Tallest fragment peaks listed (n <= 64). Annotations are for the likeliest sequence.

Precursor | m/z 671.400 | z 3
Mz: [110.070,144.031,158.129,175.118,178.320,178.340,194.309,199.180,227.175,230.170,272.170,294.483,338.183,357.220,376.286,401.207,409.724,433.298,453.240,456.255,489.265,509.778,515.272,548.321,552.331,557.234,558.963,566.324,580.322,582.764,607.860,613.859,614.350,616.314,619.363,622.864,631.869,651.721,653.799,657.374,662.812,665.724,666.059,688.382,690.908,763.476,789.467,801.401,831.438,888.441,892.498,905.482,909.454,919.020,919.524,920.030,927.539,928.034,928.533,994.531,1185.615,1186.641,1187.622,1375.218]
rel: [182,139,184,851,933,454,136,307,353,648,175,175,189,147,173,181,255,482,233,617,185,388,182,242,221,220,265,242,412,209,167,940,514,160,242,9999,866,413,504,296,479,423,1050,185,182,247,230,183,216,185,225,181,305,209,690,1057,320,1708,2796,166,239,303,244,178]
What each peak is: 175.118 y1, 614.350 y6-H2O, 619.363 y14^3, 665.724 precursor-NH3^3, 690.908 b9^2, 919.524 b14^2, 920.030 y14-NH3^2, 927.539 b5, 928.533 y14^2
First choice: RRK[TMT6plex]PC[Carbamidomethyl]SRPLSSILGR (prob. 35%)
Measured neutral mass: 2011.178 Da

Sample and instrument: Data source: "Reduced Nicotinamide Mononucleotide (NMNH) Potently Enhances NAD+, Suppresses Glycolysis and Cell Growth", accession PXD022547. Organism(s): Homo sapiens. The sample: material: cultured cells. Proteins were cut into peptides with trypsin. Note that the data were acquired on Orbitrap Fusion Lumos with HCD fragmentation.